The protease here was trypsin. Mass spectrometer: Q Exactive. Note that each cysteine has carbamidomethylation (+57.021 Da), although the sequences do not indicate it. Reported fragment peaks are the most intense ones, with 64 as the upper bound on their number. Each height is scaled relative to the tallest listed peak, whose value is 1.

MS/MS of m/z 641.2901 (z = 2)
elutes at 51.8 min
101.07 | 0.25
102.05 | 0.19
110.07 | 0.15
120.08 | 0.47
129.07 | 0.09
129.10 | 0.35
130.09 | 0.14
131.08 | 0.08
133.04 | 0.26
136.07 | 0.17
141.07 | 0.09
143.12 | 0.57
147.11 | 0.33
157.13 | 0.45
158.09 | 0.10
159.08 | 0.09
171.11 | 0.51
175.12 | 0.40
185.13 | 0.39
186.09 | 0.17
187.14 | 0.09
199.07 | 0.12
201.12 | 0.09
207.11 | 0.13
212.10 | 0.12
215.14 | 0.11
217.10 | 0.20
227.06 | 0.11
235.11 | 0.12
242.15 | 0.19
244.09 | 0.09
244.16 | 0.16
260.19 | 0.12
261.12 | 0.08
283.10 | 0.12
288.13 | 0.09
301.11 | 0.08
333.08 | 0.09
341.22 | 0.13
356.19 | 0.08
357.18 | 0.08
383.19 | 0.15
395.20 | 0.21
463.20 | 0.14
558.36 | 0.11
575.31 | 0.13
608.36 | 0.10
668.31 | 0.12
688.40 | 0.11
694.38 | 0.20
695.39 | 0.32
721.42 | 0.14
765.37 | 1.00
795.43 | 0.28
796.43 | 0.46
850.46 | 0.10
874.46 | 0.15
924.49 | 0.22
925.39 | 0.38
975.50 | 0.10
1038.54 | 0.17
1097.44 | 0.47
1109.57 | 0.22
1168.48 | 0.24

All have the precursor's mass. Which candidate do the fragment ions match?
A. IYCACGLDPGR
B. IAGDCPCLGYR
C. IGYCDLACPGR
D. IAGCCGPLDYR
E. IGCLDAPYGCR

Candidate B.

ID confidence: 0.99
Explained peaks: immonium C(cam) at 133.04, immonium Y at 136.07, a2 at 157.13, y1-NH3 at 158.09, y1 at 175.12, b2 at 185.13, b3 at 242.15, int. AGD at 244.09, int. GDC at 333.08, b4 at 357.18, y6^2 at 383.19, y3 at 395.20, y7^2 at 463.20, y5 at 668.31, y6 at 765.37, y7 at 925.39, y9 at 1097.44, y10 at 1168.48